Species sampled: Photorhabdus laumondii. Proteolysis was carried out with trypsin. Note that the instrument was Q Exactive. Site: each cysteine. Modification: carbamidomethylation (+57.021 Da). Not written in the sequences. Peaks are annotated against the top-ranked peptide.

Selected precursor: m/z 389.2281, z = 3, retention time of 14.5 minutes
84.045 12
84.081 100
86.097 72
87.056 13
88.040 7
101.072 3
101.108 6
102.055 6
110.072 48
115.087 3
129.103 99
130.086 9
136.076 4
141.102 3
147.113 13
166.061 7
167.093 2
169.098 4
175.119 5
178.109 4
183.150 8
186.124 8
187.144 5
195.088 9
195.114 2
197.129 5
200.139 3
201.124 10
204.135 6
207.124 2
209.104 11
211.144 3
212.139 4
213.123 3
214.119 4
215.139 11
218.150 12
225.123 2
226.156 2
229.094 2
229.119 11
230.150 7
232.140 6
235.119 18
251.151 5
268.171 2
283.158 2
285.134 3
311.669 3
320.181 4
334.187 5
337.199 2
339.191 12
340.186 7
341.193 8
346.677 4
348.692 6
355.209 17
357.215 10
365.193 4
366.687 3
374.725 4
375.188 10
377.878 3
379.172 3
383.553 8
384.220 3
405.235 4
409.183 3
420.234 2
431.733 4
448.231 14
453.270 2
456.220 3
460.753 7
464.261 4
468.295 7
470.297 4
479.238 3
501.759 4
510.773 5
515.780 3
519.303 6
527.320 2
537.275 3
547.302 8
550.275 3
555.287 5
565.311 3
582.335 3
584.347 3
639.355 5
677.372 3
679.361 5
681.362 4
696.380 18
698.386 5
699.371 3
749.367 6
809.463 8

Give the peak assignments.
84.045	E-H2O immonium
84.081	K-NH3 immonium
86.097	L/I immonium
87.056	N immonium
101.108	a1
102.055	E immonium
110.072	H immonium
129.103	y1-H2O
130.086	y1-NH3
147.113	y1
178.109	y3++
200.139	y2-H2O
201.124	y2-NH3
209.104	int HA
211.144	b2-NH3
218.150	y2
229.094	int GGN
229.119	int VE
251.151	int IH
283.158	y5-NH3++
311.669	y6-NH3++
320.181	y6++
337.199	y3-H2O
340.186	b3-NH3
348.692	y7++
355.209	y3
357.215	b3
365.193	int NIH
383.553	prec-NH3+++
405.235	y8++
453.270	b4-NH3
460.753	y9-H2O++
468.295	y4
470.297	b4
510.773	y10-NH3++
527.320	b5
565.311	y5-NH3
582.335	y5
584.347	b6
639.355	y6
679.361	y7-NH3
681.362	b7-NH3
696.380	y7
698.386	b7
809.463	y8

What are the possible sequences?
- KVELGGNIHAK | 99%

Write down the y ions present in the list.
y1, y2, y3, y4, y5, y6, y7 and y8.

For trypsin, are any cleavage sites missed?
Yes: after K1 (1 in all).

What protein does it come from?
endopeptidase La (GPY51_00250, A0A6L9JIA9), residues 408 to 418.

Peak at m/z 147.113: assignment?
The ion observed at m/z 147.113 is y1. It represents the last residue (K), charge 1+.